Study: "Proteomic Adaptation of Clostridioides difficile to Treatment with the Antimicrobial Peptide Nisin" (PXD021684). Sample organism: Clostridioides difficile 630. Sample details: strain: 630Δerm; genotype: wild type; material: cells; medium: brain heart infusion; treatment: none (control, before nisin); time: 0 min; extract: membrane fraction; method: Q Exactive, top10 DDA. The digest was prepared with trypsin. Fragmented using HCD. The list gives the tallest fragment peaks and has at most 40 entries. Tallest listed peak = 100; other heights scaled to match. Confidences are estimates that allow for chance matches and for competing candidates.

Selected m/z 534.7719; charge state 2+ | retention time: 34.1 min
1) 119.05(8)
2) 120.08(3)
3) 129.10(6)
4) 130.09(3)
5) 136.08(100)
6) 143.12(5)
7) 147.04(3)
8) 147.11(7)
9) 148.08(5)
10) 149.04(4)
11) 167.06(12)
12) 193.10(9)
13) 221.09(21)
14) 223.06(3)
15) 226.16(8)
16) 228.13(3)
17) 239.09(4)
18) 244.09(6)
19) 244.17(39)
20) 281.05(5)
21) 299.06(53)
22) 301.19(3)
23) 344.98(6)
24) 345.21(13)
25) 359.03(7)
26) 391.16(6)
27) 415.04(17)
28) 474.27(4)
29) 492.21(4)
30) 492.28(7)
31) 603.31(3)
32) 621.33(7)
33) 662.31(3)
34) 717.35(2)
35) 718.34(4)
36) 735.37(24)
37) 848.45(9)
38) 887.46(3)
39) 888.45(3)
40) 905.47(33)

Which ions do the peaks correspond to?
147.11: y1 +K, 244.17: y2 +P, 345.21: y3 +T, 492.28: y4 +F, 621.33: y5 +E, 735.37: y6 +N, 848.45: y7 +L, 905.47: y8 +G, 221.09: b2 +YG, 129.10: y1-H2O, 130.09: y1-NH3, 226.16: y2-H2O, 474.27: y4-H2O, 603.31: y5-H2O, 717.35: y6-H2O, 718.34: y6-NH3, 887.46: y8-H2O, 888.45: y8-NH3, 193.10: a2, 228.13: int(LN), 244.09: int(NE), 391.16: int(NEF), 492.21: int(NEFT), 120.08: imm(F), 136.08: imm(Y)

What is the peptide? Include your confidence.
* YGLNEFTPK (very strong)

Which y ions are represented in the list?
y1, y2, y3, y4, y5, y6, y7 and y8.